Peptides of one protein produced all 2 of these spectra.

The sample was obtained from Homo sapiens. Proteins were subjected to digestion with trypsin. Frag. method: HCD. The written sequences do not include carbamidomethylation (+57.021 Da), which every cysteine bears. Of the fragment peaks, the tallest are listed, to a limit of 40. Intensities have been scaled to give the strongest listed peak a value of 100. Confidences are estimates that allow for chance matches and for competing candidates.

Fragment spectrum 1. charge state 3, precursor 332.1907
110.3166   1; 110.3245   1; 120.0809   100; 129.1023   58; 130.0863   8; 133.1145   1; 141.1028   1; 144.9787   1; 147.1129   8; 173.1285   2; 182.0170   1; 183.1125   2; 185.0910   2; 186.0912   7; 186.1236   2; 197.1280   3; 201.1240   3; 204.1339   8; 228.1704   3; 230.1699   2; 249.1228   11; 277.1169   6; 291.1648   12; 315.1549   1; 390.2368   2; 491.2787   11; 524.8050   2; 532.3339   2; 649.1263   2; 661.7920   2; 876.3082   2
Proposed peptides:
  FEVKTVSGK (confidence 0.99)
What each peak is: 120.0809 is F immonium; 129.1023 is y1-H2O; 291.1648 is y3; 491.2787 is y5; 249.1228 is a2; 130.0863 is y1-NH3; 147.1129 is y1; 204.1339 is y2; 277.1169 is b2; 201.1240 is internal-TV; 228.1704 is internal-VK; 390.2368 is y4; 183.1125 is internal-TV-H2O; 186.1236 is y2-H2O; 173.1285 is internal-TV-CO

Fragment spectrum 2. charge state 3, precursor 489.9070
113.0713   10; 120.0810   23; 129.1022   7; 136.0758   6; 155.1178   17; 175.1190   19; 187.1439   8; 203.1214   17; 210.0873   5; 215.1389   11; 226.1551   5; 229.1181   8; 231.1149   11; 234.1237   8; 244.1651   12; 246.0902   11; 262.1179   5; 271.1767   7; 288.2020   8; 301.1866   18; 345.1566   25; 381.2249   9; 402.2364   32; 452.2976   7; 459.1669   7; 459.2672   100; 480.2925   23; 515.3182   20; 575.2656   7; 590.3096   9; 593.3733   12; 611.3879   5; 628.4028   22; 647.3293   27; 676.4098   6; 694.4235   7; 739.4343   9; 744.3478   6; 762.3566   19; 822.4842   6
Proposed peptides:
  VMNFTIDGMGNLR (confidence 0.99)
What each peak is: 459.2672 is y4; 647.3293 is y6; 345.1566 is b3; 120.0810 is F immonium; 762.3566 is y7; 175.1190 is y1; 203.1214 is a2; 215.1389 is internal-TI; 246.0902 is internal-MN; 231.1149 is b2; 590.3096 is y5; 229.1181 is internal-ID; 187.1439 is internal-TI-CO; 234.1237 is internal-NF-CO; 288.2020 is y2; 575.2656 is b5-H2O; 271.1767 is y2-NH3; 744.3478 is y7-H2O; 262.1179 is internal-NF

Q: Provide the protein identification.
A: Delta-sarcoglycan (SGCD, Q92629).

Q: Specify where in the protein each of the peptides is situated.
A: VMNFTIDGMGNLR (58-70), FEVKTVSGK (138-146).

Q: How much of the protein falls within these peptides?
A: Covered residues: 22/289 (8%).